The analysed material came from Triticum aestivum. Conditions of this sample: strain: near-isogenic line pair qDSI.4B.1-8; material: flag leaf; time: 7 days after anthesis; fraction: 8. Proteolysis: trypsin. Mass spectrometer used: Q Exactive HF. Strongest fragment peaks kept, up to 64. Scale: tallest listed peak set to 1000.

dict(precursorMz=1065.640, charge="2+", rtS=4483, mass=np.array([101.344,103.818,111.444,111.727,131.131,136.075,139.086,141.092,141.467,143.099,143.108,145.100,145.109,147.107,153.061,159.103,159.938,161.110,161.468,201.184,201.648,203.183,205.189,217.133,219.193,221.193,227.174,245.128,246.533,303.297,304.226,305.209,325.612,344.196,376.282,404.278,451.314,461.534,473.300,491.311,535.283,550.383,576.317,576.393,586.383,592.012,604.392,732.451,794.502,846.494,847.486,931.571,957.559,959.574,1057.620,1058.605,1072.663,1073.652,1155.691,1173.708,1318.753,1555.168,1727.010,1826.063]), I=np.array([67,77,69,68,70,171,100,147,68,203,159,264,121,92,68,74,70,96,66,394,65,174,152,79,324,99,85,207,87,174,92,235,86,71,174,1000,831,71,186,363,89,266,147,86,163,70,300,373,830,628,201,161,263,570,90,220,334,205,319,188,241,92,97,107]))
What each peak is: 136.075: imm. Y, 217.133: internal PF-CO, 227.174: internal LL, 245.128: internal PF, 305.209: cleaved tag, 344.196: internal PFV, 376.282: a(1), 404.278: b(1), 451.314: y(1), 473.300: b(2)-H2O, 491.311: b(2), 550.383: y(2), 576.393: a(3), 586.383: b(3)-H2O, 604.392: b(3), 732.451: b(4), 794.502: y(4), 846.494: b(5), 957.559: y(5), 959.574: b(6), 1058.605: y(6), 1072.663: b(7), 1155.691: b(8)-H2O, 1173.708: b(8), 1318.753: b(9)-H2O, 1727.010: y(12)
What it could be:
#1 [iTRAQ8plex]-VSLQNLLTYPFVK[iTRAQ8plex], probability 0.99
Modifications: an iTRAQ 8-plex tag on the N-terminus and an iTRAQ 8-plex tag on K13 | Calculated mass: 2129.2710 Da | Backbone bonds with an ion: 11 of 12 | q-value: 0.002 | Neutral mass: 2129.265 Da | Cleavage: one end was not made by the enzyme